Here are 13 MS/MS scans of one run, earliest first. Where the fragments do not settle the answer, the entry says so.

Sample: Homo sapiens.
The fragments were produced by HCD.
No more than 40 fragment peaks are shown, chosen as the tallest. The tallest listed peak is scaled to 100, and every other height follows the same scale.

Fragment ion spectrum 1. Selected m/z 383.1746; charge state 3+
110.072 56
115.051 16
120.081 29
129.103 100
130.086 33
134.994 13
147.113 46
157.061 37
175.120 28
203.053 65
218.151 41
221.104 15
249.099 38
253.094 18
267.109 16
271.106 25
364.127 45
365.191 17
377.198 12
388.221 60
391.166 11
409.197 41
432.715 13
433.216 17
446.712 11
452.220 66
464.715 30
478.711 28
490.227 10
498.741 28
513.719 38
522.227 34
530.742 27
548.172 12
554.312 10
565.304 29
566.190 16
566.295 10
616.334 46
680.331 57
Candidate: SNEHDLSM[Oxidation]AK (0.99)
Theoretical neutral mass: 1146.4975 Da; Protein: DCC-interacting protein 13-beta (APPL2, Q8NEU8); Neutral mass: 1146.502 Da; Residues whose order the peaks leave open: N2-E3
Fragment matches: 110.072 is immonium H, 129.103 is y1-H2O, 130.086 is y1-NH3, 147.113 is y1, 218.151 is y2, 365.191 is y3, 377.198 is y7-CH4SO^2, 388.221 is y4-CH4SO, 409.197 is y7^2, 452.220 is y4, 464.715 is y8-H2O^2, 498.741 is y9-CH4SO^2, 522.227 is y9-NH3^2, 530.742 is y9^2, 565.304 is y5, 566.190 is b5-NH3, 616.334 is y6-CH4SO, 680.331 is y6

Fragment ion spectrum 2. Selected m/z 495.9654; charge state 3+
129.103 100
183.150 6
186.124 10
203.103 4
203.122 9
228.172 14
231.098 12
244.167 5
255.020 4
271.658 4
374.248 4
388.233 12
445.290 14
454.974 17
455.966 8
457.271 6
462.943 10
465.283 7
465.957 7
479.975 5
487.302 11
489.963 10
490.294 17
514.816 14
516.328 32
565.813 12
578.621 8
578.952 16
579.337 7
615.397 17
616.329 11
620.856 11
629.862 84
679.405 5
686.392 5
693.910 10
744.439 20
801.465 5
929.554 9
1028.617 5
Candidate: unassigned
Neutral mass: 1484.874 Da

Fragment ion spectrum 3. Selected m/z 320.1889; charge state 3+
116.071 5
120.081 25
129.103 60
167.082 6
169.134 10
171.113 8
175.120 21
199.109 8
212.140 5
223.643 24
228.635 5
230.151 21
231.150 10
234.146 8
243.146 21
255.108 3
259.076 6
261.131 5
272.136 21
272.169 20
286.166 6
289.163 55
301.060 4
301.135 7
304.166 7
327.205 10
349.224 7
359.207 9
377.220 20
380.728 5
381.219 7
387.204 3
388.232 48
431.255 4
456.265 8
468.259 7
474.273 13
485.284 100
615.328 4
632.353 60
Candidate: PTKFPVNR (0.99)
Theoretical neutral mass: 957.5396 Da; Protein: DCC-interacting protein 13-alpha (APPL1, Q9UKG1); Neutral mass: 957.545 Da; Residues whose order the peaks leave open: none
Fragment matches: 120.081 is immonium F, 171.113 is a2, 175.120 is y1, 199.109 is b2, 212.140 is int TK-H2O, 228.635 is b4-H2O^2, 230.151 is int TK, 243.146 is y4^2, 272.136 is y2-NH3, 286.166 is b5^2, 289.163 is y2, 327.205 is b3, 359.207 is int TKF-H2O, 377.220 is int TKF, 380.728 is y6^2, 388.232 is y3, 431.255 is y7^2, 456.265 is b4-H2O, 468.259 is y4-NH3, 474.273 is b4, 485.284 is y4, 615.328 is y5-NH3, 632.353 is y5

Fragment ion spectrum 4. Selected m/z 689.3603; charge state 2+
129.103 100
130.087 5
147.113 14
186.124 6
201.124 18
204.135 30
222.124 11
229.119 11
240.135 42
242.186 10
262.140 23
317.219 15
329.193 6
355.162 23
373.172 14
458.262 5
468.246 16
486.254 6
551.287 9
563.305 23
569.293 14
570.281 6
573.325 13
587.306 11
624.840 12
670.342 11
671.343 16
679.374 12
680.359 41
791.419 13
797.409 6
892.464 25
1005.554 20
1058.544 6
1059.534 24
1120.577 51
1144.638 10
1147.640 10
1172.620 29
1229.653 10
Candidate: EKDLTEVSTLKD (0.99)
Theoretical neutral mass: 1376.7035 Da; Protein: DCC-interacting protein 13-beta (APPL2, Q8NEU8); Neutral mass: 1376.706 Da; Residues whose order the peaks leave open: E6-V7, S8-L10, K11-D12
Fragment matches: 201.124 is int DL-CO, 229.119 is int DL, 240.135 is b2-H2O, 242.186 is int LK, 262.140 is y2, 355.162 is b3-H2O, 373.172 is b3, 458.262 is y4-H2O, 468.246 is b4-H2O, 486.254 is b4, 563.305 is y5, 569.293 is b5-H2O, 570.281 is b5-NH3, 587.306 is b5, 624.840 is y11^2, 680.359 is precursor-H2O^2, 791.419 is y7, 797.409 is b7-H2O, 892.464 is y8, 1005.554 is y9, 1120.577 is y10

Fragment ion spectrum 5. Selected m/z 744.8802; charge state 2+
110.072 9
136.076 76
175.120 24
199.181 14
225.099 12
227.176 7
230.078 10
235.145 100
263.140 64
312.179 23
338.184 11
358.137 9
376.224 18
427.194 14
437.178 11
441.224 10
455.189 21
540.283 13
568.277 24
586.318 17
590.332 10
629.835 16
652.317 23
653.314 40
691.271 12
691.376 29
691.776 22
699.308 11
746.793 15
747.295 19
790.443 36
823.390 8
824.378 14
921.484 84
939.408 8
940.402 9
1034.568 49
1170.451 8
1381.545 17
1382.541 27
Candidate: TESHLMVTSQSLR (0.99)
Theoretical neutral mass: 1487.7402 Da; Protein: DCC-interacting protein 13-beta (APPL2, Q8NEU8); Neutral mass: 1487.746 Da; Residues whose order the peaks leave open: T1-E2, S9-L12
Fragment matches: 110.072 is immonium H, 175.120 is y1, 338.184 is int SHL, 427.194 is a4, 437.178 is b4-H2O, 455.189 is b4, 540.283 is a5, 568.277 is b5, 586.318 is y10^2, 590.332 is y5, 629.835 is y11^2, 691.376 is y6, 699.308 is b6, 790.443 is y7, 921.484 is y8, 1034.568 is y9

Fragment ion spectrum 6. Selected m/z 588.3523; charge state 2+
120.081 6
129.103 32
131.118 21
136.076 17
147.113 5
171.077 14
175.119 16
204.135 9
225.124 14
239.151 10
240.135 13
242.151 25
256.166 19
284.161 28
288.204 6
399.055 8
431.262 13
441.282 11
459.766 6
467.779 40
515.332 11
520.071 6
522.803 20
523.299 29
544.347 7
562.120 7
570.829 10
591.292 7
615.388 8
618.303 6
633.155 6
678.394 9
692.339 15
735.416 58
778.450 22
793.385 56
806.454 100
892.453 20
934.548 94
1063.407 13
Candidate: IQKAGYLNLR (0.99)
Theoretical neutral mass: 1174.6822 Da; Protein: DCC-interacting protein 13-beta (APPL2, Q8NEU8); Neutral mass: 1174.690 Da; Residues whose order the peaks leave open: I1-Q2, L7-N8
Fragment matches: 136.076 is immonium Y, 175.119 is y1, 225.124 is b2-NH3, 242.151 is b2, 288.204 is y2, 441.282 is b4, 467.779 is y8^2, 515.332 is y4, 523.299 is y9-NH3^2, 678.394 is y5, 735.416 is y6, 806.454 is y7, 934.548 is y8

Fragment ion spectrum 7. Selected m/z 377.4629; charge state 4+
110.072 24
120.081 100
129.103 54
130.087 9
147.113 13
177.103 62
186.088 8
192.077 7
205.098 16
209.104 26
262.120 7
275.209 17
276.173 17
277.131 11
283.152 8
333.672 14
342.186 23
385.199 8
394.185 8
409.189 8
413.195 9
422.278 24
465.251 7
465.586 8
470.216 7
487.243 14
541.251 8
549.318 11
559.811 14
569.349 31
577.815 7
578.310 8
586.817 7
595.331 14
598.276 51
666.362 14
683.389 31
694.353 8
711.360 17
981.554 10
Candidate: IGFAHGQINFFKK (0.99)
Theoretical neutral mass: 1505.8143 Da; Protein: DCC-interacting protein 13-beta (APPL2, Q8NEU8); Neutral mass: 1505.822 Da; Residues whose order the peaks leave open: G2-F3, G6-Q7
Fragment matches: 110.072 is immonium H, 120.081 is immonium F, 129.103 is y1-H2O, 130.087 is y1-NH3, 147.113 is y1, 177.103 is int GF-CO, 186.088 is int GQ, 205.098 is int GF, 209.104 is int AH, 262.120 is int NF, 275.209 is y2, 276.173 is int FK, 283.152 is b6-H2O^2, 394.185 is int AHGQ, 409.189 is int NFF, 413.195 is int GFAH, 422.278 is y3, 465.251 is y12^3, 465.586 is y12^3 isotope, 559.811 is y9^2, 569.349 is y4, 586.817 is y10-NH3^2, 595.331 is y10^2, 666.362 is y5-NH3, 683.389 is y5, 711.360 is b7, 981.554 is y8

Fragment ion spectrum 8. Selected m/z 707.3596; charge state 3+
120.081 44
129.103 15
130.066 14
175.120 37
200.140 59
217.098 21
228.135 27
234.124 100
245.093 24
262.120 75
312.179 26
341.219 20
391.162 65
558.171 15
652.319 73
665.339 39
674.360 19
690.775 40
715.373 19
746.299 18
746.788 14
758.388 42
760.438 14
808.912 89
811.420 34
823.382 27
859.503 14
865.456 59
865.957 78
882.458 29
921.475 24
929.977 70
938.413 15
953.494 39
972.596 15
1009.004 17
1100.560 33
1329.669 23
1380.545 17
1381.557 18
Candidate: NFELTSVTQFAAHQENKR (0.99)
Theoretical neutral mass: 2119.0447 Da; Protein: DCC-interacting protein 13-beta (APPL2, Q8NEU8); Neutral mass: 2119.057 Da; Residues whose order the peaks leave open: N1-F2, S6-V7, T8-Q9, Q14-K17
Fragment matches: 120.081 is immonium F, 175.120 is y1, 234.124 is a2, 245.093 is b2-NH3, 262.120 is b2, 391.162 is b3, 665.339 is y11^2, 674.360 is y5, 758.388 is y13^2, 808.912 is y14^2, 811.420 is y6, 865.456 is y15^2, 865.957 is y15^2 isotope, 882.458 is y7, 929.977 is y16^2, 953.494 is y8, 1100.560 is y9, 1329.669 is y11

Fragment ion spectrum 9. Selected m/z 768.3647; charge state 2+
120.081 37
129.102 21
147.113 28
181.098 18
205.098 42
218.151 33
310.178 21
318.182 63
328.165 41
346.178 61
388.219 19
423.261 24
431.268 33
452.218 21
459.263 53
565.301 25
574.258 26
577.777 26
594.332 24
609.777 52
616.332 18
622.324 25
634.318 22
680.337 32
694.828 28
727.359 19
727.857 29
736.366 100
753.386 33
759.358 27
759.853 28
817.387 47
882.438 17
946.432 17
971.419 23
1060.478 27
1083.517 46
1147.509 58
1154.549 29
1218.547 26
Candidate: FGLASNEHDLSM[Oxidation]AK (0.99)
Theoretical neutral mass: 1534.7086 Da; Protein: DCC-interacting protein 13-beta (APPL2, Q8NEU8); Neutral mass: 1534.715 Da; Residues whose order the peaks leave open: S11-M12
Fragment matches: 120.081 is immonium F, 129.102 is y1-H2O, 147.113 is y1, 205.098 is b2, 218.151 is y2, 318.182 is b3, 388.219 is y4-CH4SO, 452.218 is y4, 565.301 is y5, 574.258 is y10^2, 577.777 is y11-CH4SO^2, 609.777 is y11^2, 616.332 is y6-CH4SO, 680.337 is y6, 694.828 is y13^2, 736.366 is precursor-CH4SO^2, 759.358 is precursor-H2O^2, 759.853 is precursor-NH3^2, 817.387 is y7, 882.438 is y8-CH4SO, 946.432 is y8, 971.419 is b9, 1060.478 is y9, 1083.517 is y10-CH4SO, 1147.509 is y10, 1154.549 is y11-CH4SO, 1218.547 is y11

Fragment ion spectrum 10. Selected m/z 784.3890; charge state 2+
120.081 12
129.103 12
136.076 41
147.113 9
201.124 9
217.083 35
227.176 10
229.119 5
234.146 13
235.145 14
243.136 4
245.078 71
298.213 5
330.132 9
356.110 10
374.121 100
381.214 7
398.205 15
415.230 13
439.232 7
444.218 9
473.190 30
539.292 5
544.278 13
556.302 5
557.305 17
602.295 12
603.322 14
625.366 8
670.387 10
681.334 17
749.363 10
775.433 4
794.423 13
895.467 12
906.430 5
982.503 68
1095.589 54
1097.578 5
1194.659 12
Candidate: DEEVISTLHYFSK (0.99)
Theoretical neutral mass: 1566.7566 Da; Protein: DCC-interacting protein 13-beta (APPL2, Q8NEU8); Neutral mass: 1566.763 Da; Residues whose order the peaks leave open: D1-E2
Fragment matches: 120.081 is immonium F, 129.103 is y1-H2O, 136.076 is immonium Y, 147.113 is y1, 201.124 is int IS, 217.083 is a2, 229.119 is int EV, 234.146 is y2, 245.078 is b2, 356.110 is b3-H2O, 374.121 is b3, 381.214 is y3, 439.232 is y7-H2O^2, 473.190 is b4, 539.292 is y9-H2O^2, 544.278 is y4, 681.334 is y5, 794.423 is y6, 895.467 is y7, 982.503 is y8, 1095.589 is y9, 1194.659 is y10

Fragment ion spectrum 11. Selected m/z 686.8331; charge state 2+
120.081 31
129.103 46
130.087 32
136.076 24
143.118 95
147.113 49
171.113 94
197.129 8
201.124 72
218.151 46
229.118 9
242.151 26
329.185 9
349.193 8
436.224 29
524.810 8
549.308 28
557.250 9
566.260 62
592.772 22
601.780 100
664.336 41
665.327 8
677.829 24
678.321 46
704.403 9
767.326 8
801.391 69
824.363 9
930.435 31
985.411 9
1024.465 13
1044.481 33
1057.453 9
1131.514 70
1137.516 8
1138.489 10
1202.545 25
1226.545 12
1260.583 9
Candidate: GLASNEHDLSMAK (0.99)
Theoretical neutral mass: 1371.6453 Da; Protein: DCC-interacting protein 13-beta (APPL2, Q8NEU8); Neutral mass: 1371.652 Da; Residues whose order the peaks leave open: G1-L2
Fragment matches: 129.103 is y1-H2O, 130.087 is y1-NH3, 143.118 is a2, 147.113 is y1, 171.113 is b2, 201.124 is y2-NH3, 218.151 is y2, 229.118 is int DL, 242.151 is b3, 329.185 is b4, 349.193 is y3, 436.224 is y4, 549.308 is y5, 557.250 is y10-H2O^2, 566.260 is y10^2, 592.772 is y11-H2O^2, 601.780 is y11^2, 664.336 is y6, 677.829 is precursor-H2O^2, 678.321 is precursor-NH3^2, 801.391 is y7, 824.363 is b8, 930.435 is y8, 1024.465 is b10, 1044.481 is y9, 1131.514 is y10, 1138.489 is b11-NH3, 1202.545 is y11, 1226.545 is b12

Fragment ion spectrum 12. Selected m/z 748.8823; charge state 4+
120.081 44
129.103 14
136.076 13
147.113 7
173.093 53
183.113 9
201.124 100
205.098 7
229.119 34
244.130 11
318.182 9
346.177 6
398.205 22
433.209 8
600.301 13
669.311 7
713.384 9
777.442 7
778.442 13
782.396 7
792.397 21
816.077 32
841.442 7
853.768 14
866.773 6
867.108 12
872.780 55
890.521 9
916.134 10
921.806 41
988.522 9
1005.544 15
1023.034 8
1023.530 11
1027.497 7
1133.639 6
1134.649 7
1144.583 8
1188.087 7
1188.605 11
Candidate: DLFGLASNEHDLSMAKYSRLPKKKEN[Deamidated] (0.30) / DLFGLASN[Deamidated]EHDLSMAKYSRLPKKKEN (0.25)
Neutral mass: 2991.500 Da
Fragment matches under the best match: 120.081 is immonium F, 136.076 is immonium Y, 201.124 is a2, 229.119 is b2, 318.182 is int LFG, 433.209 is b4, 1023.530 is y17^2, 1188.605 is y20^2

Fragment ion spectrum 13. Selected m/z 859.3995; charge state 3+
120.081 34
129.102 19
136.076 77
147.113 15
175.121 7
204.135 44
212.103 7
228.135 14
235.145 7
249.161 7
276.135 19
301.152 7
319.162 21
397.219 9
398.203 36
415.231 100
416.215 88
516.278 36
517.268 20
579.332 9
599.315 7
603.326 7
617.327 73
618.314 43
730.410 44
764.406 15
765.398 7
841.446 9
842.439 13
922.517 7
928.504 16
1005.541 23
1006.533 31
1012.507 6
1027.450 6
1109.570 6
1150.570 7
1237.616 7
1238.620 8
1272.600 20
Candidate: VM[Oxidation]AVDC[Carbamidomethyl]EDRRYC[Carbamidomethyl]FQITTPNGK (0.90)
Theoretical neutral mass: 2575.1618 Da; Protein: DCC-interacting protein 13-beta (APPL2, Q8NEU8); Neutral mass: 2575.177 Da; Residues whose order the peaks leave open: V1-C12, F13-Q14, P18-N19
Fragment matches: 120.081 is immonium F, 129.102 is y1-H2O, 136.076 is immonium Y, 147.113 is y1, 204.135 is y2, 212.103 is int PN, 276.135 is int FQ, 301.152 is y3-NH3, 397.219 is y4-H2O, 398.203 is y4-NH3, 415.231 is y4, 516.278 is y5, 599.315 is y6-H2O, 617.327 is y6, 730.410 is y7, 841.446 is y8-NH3, 1005.541 is y9